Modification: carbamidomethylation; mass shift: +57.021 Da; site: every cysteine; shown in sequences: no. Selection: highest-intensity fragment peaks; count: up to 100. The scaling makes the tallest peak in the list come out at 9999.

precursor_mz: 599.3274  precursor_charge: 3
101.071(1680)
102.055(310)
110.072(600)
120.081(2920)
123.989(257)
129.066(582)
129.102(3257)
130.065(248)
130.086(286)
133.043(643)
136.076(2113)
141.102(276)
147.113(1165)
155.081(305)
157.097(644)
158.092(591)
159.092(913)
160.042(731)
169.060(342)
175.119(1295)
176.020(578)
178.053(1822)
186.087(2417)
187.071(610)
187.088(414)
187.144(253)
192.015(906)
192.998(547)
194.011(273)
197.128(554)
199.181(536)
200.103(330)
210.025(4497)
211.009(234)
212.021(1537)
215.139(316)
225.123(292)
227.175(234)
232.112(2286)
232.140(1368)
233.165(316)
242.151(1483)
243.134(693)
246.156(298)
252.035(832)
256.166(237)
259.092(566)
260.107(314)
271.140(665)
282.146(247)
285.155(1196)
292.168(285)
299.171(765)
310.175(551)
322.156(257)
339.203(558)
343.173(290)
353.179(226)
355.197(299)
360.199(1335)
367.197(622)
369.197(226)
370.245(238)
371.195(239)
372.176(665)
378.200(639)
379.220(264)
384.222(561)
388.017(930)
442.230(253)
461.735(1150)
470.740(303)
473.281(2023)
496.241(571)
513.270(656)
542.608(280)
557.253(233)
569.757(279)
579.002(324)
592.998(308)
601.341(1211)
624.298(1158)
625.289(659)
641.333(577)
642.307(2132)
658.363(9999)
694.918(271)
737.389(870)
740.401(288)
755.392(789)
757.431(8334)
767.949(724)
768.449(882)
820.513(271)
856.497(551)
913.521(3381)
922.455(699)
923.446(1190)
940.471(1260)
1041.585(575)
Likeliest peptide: QAALEELQGVVGQLQGR
How sure: confident
Competing matches: n/a
Modified residues: none
Elemental formula: C76H130N24O26
Theoretical neutral mass: 1794.9588 Da
Bonds covered: 15 of 16
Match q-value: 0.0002
Source protein: Elastin microfibril interfacer 1 (EMILIN1, A0ABI7XES5)
Taxon: Felis catus
Marked peaks: 101.071 = a1, 102.055 = imm(E), 129.102 = int. GV-CO, 157.097 = int. GV, 158.092 = y1-NH3, 175.119 = y1, 186.087 = int. QG, 200.103 = b2, 215.139 = int. LE-CO, 225.123 = int. LE-H2O, 232.140 = y2, 242.151 = int. LQ, 243.134 = int. LE, 256.166 = int. AAL, 259.092 = int. EE, 271.140 = b3, 285.155 = int. QGV, 299.171 = int. LQG, 343.173 = y3-NH3, 353.179 = int. ELQ-H2O, 360.199 = y3, 367.197 = b4-NH3, 371.195 = int. ELQ, 372.176 = int. LEE, 379.220 = y7²⁺, 384.222 = b4, 473.281 = y4, 496.241 = b5-NH3, 513.270 = b5, 601.341 = y5, 624.298 = b6-H2O, 625.289 = b6-NH3, 641.333 = y6-NH3, 642.307 = b6, 658.363 = y6, 737.389 = b7-H2O, 740.401 = y7-NH3, 755.392 = b7, 757.431 = y7, 856.497 = y8, 913.521 = y9, 922.455 = b9-H2O, 923.446 = b9-NH3, 940.471 = b9, 1041.585 = y10

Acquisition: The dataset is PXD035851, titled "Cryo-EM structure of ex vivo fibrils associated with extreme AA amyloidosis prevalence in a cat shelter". The specimen is from Felis catus. Conditions of this sample: strain: domestic short hair; material: kidney; health: AA amyloidosis with renal failure; setting: animal shelter. For digestion, trypsin was used. Which instrument and fragmentation? Q Exactive and HCD.